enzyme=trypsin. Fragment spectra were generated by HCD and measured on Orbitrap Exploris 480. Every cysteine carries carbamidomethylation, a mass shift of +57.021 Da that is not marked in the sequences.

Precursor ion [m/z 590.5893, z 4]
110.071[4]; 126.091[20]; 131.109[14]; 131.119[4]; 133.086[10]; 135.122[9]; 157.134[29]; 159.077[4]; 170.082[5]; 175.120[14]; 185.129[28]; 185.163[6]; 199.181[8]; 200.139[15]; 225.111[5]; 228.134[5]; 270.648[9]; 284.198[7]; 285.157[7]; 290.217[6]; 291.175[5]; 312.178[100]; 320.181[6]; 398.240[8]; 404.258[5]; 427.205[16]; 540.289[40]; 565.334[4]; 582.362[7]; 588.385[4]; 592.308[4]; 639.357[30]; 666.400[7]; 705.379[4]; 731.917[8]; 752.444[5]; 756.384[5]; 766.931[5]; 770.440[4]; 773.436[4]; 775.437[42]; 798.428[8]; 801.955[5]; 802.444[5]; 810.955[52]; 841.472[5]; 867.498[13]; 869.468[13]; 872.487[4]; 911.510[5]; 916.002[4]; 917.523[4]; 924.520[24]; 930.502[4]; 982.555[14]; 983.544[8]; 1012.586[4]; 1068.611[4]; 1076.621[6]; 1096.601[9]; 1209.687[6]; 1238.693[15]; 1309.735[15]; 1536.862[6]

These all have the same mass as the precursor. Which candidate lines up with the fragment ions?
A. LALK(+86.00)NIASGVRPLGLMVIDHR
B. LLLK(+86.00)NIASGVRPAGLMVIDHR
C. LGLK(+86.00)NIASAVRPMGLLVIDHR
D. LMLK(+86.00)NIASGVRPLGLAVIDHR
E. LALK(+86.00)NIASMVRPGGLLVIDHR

Answer E: LALK(+86.00)NIASMVRPGGLLVIDHR. How many b and y ions match? 14 for A, 7 for B, 10 for C, 8 for D and 16 for E.

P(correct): 0.99
What each peak is: immonium H (110.071) | a2 (157.134) | int. AS (159.077) | y1 (175.120) | b2 (185.129) | int. NI-CO (200.139) | int. NI (228.134) | y4(2+) (270.648) | int. GLL (284.198) | y2 (312.178) | y5(2+) (320.181) | y3 (427.205) | y4 (540.289) | y5 (639.357) | y12(2+) (666.400) | y13(2+) (731.917) | y6 (752.444) | y14-NH3(2+) (766.931) | y14(2+) (775.437) | y15-H2O(2+) (801.955) | y15-NH3(2+) (802.444) | y15(2+) (810.955) | y16(2+) (867.498) | y17-NH3(2+) (916.002) | y17(2+) (924.520) | y10 (1076.621)